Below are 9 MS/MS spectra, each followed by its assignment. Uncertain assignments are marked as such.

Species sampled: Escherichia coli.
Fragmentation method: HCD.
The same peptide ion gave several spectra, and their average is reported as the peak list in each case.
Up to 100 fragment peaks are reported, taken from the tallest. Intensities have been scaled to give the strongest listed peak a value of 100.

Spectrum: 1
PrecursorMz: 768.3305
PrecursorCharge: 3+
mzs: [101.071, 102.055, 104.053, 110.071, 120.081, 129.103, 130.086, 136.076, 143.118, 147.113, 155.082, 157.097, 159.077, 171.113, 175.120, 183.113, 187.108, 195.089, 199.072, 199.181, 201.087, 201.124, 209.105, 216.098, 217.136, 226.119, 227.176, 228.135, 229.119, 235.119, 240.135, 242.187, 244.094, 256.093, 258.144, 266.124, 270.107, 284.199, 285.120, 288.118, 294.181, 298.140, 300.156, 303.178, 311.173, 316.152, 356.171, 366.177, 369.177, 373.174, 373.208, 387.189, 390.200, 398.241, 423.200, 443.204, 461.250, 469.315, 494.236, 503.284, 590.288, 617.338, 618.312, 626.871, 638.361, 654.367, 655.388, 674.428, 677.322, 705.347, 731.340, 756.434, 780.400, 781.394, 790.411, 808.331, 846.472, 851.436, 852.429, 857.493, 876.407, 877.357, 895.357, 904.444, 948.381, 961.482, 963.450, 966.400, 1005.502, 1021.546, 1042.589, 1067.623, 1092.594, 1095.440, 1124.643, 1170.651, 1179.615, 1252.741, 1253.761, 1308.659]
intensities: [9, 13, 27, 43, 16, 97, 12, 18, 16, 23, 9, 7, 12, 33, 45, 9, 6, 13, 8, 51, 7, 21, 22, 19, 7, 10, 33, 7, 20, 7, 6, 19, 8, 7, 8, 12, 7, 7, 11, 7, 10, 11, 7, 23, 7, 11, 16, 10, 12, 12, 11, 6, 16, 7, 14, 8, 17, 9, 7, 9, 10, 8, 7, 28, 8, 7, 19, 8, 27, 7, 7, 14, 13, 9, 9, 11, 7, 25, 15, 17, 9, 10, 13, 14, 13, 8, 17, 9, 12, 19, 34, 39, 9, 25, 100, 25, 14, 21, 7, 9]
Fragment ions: 147.113 (y1 +K), 390.200 (y3 +NE), 503.284 (y4 +L), 618.312 (y5 +D), 705.347 (y6 +S), 209.105 (b2 +AH), 356.171 (b3 +F), 443.204 (b4 +S), 808.331 (b7 +YSD), 895.357 (b8 +S), 966.400 (b9 +A), 1095.440 (b10 +E), 129.103 (y1-H2O), 130.086 (y1-NH3), 258.144 (y2-H2O), 373.174 (y3-NH3), 948.381 (b9-H2O), 270.107 (int. SAE-H2O), 288.118 (int. SAE), 298.140 (int. SDL-H2O), 316.152 (int. SDL), 102.055 (imm(E)), 104.053 (imm(M)), 110.071 (imm(H)), 120.081 (imm(F)), 136.076 (imm(Y))
Assignment: AHFSYSDSAEMLSGN(deam)SDLNEK
Confidence in the match: very high, 99%

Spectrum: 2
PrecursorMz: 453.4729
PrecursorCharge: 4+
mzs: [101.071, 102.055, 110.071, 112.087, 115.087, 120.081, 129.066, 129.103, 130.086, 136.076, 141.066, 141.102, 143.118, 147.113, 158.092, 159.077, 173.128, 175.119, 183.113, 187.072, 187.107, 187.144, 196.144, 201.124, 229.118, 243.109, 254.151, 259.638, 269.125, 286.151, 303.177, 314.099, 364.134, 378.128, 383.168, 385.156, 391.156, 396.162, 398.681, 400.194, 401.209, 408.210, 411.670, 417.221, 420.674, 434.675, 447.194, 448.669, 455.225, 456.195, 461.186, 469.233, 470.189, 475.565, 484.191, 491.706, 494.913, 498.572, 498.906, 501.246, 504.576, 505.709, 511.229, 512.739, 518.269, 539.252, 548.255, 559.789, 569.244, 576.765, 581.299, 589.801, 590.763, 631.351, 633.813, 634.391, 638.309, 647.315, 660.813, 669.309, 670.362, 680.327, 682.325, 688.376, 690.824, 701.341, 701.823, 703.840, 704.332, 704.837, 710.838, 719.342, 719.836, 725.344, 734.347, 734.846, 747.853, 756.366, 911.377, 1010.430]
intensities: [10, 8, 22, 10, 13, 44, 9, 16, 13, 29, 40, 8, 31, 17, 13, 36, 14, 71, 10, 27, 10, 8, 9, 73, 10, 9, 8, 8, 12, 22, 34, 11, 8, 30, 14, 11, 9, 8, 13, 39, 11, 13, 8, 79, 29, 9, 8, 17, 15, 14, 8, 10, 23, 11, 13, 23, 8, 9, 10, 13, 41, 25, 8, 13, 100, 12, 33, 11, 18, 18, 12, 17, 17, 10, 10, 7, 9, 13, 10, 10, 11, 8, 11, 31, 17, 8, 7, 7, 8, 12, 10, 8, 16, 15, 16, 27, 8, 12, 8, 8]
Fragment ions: 175.119 (y1 +R), 303.177 (y2 +Q), 417.221 (y3 +N), 518.269 (y4 +T), 259.638 (y4 2+), 631.351 (y5 +I), 688.376 (y6 +G), 756.366 (y14 2+), 187.072 (b2 +AD), 158.092 (y1-NH3), 286.151 (y2-NH3), 400.194 (y3-NH3), 501.246 (y4-NH3), 670.362 (y6-H2O), 660.813 (y12-NH3 2+), 703.840 (y13-H2O 2+), 704.332 (y13-NH3 2+), 747.853 (y14-NH3 2+), 159.077 (a2), 101.071 (imm(Q)), 112.087 (imm(R-NH3)), 704.837 (y13-NH3 2+ 13C)
Assignment: ADISSDQIAAIGITNQR with a potassium ion in place of a proton (+37.956 Da) (unlocalised)
Confidence in the match: very high, 99%

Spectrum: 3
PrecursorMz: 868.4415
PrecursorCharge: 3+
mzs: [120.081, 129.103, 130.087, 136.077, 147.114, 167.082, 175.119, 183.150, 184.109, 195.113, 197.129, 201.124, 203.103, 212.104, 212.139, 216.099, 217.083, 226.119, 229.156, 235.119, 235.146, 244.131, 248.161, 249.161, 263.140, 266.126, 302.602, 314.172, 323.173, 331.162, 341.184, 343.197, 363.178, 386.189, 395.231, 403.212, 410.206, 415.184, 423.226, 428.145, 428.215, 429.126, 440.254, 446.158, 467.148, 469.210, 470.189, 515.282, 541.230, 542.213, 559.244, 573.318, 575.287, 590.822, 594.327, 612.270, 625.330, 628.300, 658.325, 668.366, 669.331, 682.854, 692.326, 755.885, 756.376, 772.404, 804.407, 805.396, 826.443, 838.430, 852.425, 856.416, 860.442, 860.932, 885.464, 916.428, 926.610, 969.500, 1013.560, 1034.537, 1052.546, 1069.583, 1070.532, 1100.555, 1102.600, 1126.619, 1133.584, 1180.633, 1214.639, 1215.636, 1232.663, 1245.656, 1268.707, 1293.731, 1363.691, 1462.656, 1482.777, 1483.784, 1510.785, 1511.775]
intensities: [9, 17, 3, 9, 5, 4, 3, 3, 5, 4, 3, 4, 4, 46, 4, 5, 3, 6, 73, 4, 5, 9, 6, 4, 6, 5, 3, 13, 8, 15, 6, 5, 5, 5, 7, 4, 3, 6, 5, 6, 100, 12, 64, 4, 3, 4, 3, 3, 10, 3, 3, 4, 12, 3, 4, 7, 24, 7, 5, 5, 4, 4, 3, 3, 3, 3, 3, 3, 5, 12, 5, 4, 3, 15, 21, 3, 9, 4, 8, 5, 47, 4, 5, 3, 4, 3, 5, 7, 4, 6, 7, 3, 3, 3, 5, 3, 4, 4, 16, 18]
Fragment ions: 147.114 (y1 +K), 248.161 (y2 +T), 395.231 (y3 +F), 594.327 (y5 +QA), 856.416 (y7 +FD), 1052.546 (y9 +PV), 1180.633 (y10 +K), 590.822 (y10 2+), 1293.731 (y11 +L), 1069.583 (y19 2+), 129.103 (y1-H2O), 130.087 (y1-NH3), 692.326 (y6-NH3), 1034.537 (y9-H2O), 860.932 (y15-H2O 2+), 120.081 (imm(F))
Assignment: ADAAHSALKQSDDLKPVFDQAFTK
Confidence in the match: high, 90%

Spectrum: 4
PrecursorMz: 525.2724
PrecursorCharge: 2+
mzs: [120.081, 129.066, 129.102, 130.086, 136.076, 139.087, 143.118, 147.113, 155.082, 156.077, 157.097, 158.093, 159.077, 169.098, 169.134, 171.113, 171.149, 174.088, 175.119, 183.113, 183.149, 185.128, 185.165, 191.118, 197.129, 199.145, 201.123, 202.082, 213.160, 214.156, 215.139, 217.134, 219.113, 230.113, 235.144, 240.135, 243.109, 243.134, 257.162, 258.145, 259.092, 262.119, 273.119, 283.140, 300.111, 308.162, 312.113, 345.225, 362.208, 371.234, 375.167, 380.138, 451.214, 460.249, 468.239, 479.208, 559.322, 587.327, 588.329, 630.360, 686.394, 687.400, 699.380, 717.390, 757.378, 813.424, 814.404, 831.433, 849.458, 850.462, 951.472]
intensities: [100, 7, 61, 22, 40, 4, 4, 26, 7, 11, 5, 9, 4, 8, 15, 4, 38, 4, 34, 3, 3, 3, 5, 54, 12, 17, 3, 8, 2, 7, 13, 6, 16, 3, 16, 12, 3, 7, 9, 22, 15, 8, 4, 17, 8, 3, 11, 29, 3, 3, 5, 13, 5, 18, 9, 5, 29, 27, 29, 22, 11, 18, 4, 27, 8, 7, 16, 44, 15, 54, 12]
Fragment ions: 175.119 (y1 +R), 345.225 (y3 +AV), 460.249 (y4 +D), 559.322 (y5 +V), 630.360 (y6 +A), 717.390 (y7 +S), 831.433 (y8 +N), 219.113 (b2 +AF), 158.093 (y1-NH3), 257.162 (y2-NH3), 699.380 (y7-H2O), 813.424 (y8-H2O), 814.404 (y8-NH3), 191.118 (a2), 240.135 (int. SAV-H2O), 258.145 (int. SAV), 273.119 (int. NSA), 120.081 (imm(F))
Assignment: AFNSAVDAVR
Confidence in the match: very high, 99%

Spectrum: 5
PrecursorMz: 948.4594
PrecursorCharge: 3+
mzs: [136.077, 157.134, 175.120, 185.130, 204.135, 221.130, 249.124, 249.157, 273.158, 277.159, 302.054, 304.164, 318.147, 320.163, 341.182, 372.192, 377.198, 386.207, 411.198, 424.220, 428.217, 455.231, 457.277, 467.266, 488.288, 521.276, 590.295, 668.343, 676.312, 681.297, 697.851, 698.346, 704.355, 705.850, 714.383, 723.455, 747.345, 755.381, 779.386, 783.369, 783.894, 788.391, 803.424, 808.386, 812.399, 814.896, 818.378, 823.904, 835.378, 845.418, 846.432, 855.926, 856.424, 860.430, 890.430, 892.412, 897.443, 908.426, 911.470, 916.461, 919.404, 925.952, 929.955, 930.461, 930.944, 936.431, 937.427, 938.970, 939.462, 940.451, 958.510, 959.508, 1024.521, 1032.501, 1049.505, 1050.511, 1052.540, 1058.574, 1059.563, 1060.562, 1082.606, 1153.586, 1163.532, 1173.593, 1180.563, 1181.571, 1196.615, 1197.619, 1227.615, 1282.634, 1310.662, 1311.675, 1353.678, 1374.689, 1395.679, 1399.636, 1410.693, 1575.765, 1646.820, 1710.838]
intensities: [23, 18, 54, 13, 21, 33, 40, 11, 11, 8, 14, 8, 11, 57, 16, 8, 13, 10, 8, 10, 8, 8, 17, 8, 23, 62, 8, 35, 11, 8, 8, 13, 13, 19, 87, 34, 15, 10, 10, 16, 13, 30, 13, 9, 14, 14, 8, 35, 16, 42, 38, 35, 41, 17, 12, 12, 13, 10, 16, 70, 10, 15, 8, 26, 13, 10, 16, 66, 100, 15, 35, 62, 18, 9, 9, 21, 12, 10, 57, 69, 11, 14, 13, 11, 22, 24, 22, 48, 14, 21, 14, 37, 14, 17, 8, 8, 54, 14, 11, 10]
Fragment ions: 204.135 (y2 +GK), 424.220 (y4 +GY), 521.276 (y5 +P), 668.343 (y6 +F), 783.369 (y7 +D), 911.470 (y8 +K), 1153.586 (y10 +EL), 1282.634 (y11 +E), 1353.678 (y12 +A), 1410.693 (y13 +G), 705.850 (y13 2+), 755.381 (y14 2+ +V), 783.894 (y15 2+ +G), 812.399 (y16 2+ +G), 1710.838 (y17 +S), 855.926 (y17 2+), 938.970 (y19-H2O 2+), 939.462 (y19-NH3 2+), 318.147 (int. PGY), 136.077 (imm(Y)), 856.424 (y17 2+ 13C)
Assignment: AFGN(deam)N(deam)TWRALSGGVGAEELKDFPGYGK
Confidence in the match: high, 90%
Not ruled out: AFGNN(deam)TWR(cit)ALSGGVGAEELKDFPGYGK (very low, 10%)

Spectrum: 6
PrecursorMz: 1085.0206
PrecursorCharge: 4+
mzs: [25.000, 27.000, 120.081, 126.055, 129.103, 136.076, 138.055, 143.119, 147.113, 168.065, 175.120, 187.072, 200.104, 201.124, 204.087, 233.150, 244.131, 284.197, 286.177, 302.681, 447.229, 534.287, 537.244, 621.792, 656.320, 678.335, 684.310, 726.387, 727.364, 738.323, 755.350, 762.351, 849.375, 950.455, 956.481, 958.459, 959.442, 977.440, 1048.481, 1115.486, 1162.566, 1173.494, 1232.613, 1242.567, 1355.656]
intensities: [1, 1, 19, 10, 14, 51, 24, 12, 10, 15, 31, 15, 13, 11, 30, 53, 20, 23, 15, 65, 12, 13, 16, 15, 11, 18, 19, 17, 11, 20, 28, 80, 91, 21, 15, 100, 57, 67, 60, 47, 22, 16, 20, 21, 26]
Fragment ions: 175.120 (y1 +R), 447.229 (y4 +SAN), 762.351 (y8), 849.375 (y9 +S), 977.440 (y10 +Q), 1048.481 (y11 +A), 1232.613 (y13 +AL), 958.459 (y20 2+), 200.104 (b3 +AGA), 726.387 (b7), 956.481 (b9 +TE), 1242.567 (b12 +N(deam)GN), 621.792 (b12 2+), 1355.656 (b13 +I), 678.335 (b13 2+), 959.442 (y10-H2O), 537.244 (int. PPGGNN), 120.081 (imm(F)), 136.076 (imm(Y))
Assignment: AGALYHLTEN(deam)GNIYINYAVSQQPPGGNNFALAQSGSGNSANR
Confidence in the match: moderate, 75%
Not ruled out: AGALYHLTENGN(deam)IYINYAVSQQPPGGNNFALAQSGSGNSANR (very low, 15%)

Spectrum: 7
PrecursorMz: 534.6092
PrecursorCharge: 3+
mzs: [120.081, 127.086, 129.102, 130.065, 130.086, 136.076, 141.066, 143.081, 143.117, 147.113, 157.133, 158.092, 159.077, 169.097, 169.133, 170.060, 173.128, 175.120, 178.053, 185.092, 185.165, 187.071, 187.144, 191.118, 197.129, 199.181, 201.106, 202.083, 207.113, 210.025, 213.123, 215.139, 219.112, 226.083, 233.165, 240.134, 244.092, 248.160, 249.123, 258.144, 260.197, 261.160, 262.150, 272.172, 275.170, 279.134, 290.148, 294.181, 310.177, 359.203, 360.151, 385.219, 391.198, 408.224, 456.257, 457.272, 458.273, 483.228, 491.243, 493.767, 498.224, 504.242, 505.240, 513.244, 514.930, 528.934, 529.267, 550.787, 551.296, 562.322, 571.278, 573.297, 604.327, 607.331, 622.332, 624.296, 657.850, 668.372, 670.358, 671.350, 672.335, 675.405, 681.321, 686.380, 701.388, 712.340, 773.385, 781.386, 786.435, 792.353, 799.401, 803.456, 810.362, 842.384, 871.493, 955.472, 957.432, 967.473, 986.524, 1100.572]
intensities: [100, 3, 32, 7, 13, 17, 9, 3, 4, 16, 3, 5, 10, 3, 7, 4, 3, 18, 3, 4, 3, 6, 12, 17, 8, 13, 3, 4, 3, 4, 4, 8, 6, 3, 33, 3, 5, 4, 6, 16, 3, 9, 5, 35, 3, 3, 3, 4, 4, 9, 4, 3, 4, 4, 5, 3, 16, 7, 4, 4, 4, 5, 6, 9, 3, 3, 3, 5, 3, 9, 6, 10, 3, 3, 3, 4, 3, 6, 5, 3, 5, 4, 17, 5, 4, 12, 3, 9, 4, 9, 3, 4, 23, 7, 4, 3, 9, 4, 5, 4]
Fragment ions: 175.120 (y1 +R), 262.150 (y2 +S), 359.203 (y3 +P), 458.273 (y4 +V), 573.297 (y5 +D), 701.388 (y6 +K), 871.493 (y8 +GL), 986.524 (y9 +N(deam)), 493.767 (y9 2+), 1100.572 (y10 +N), 550.787 (y10 2+), 607.331 (y11 2+ +L), 657.850 (y12 2+ +T), 187.071 (b2 +AD), 158.092 (y1-NH3), 159.077 (a2), 528.934 (precursor-NH3 3+), 529.267 (precursor-NH3 3+ 13C), 551.296 (y10 2+ 13C)
Assignment: ADTTLNN(deam)GLKDVPSR
Confidence in the match: high, 90%

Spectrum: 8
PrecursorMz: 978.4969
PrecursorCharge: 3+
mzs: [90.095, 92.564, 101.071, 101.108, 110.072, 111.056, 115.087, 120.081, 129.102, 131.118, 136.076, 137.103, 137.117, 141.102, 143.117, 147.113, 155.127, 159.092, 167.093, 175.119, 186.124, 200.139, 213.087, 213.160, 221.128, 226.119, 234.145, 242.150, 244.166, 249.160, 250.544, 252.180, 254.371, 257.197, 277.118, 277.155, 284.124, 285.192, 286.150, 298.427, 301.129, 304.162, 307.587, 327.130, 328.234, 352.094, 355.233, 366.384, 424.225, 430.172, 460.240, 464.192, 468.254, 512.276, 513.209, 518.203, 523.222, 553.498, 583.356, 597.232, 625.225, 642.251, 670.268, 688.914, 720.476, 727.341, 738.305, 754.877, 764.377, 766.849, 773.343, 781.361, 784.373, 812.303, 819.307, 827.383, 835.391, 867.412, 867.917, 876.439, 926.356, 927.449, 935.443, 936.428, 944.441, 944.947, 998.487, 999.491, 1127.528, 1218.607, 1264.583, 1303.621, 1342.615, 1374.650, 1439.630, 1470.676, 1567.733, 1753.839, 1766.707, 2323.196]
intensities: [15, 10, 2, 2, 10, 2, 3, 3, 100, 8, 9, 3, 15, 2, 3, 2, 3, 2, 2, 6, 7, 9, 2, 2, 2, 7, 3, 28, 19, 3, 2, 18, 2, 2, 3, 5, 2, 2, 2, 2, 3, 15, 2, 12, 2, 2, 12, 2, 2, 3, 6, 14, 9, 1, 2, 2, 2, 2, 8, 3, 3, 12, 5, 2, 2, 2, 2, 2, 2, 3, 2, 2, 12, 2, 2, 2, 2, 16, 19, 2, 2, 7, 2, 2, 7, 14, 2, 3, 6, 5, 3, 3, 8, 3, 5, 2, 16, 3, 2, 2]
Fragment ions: 147.113 (y1 +K), 764.377 (y6), 927.449 (y7 +Y), 998.487 (y8 +A), 1127.528 (y9 +E), 1342.615 (y11 +SQ), 1470.676 (y12 +Q), 1567.733 (y13 +P), 784.373 (y13 2+), 1303.621 (y22 2+), 200.139 (b2 +AK), 328.234 (b3 +K), 129.102 (y1-H2O), 867.917 (y15-H2O 2+), 101.071 (imm(Q)), 101.108 (imm(K)), 136.076 (imm(Y)), 159.092 (imm(W)), 999.491 (y8 13C)
Assignment: AKKPDNWEIVGKPQSQEAYGC(cam)MLRK
Confidence in the match: high, 90%

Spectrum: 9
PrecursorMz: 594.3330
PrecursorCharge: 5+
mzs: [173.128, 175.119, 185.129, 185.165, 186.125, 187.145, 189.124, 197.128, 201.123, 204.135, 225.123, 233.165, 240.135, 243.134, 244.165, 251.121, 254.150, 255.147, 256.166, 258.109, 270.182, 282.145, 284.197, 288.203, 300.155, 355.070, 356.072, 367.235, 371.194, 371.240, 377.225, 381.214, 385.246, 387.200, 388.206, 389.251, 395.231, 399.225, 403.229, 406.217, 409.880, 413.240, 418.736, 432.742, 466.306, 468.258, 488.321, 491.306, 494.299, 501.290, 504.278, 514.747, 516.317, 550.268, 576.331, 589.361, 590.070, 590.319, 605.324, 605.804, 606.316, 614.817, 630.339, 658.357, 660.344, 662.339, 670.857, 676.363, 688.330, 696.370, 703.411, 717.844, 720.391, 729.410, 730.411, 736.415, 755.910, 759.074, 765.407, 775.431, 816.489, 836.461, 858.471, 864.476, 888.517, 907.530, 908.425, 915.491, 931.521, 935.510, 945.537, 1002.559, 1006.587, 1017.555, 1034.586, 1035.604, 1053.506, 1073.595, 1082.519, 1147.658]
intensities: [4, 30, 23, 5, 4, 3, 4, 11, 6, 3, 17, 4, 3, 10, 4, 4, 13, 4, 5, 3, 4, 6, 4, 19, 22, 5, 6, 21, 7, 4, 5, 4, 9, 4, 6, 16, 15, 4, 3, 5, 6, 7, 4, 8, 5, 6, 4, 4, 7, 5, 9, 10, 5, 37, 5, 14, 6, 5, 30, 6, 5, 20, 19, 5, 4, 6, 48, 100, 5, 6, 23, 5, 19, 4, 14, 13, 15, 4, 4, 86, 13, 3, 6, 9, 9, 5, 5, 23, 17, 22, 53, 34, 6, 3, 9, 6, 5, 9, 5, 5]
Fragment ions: 175.119 (y1 +R), 288.203 (y2 +I), 403.229 (y3 +D), 516.317 (y4 +I), 730.411 (y6 +DV), 858.471 (y7 +Q), 915.491 (y8 +G)
Assignment: AKLTLNGDTAVELDVLKGTLGQDVIDIR
Confidence in the match: high, 90%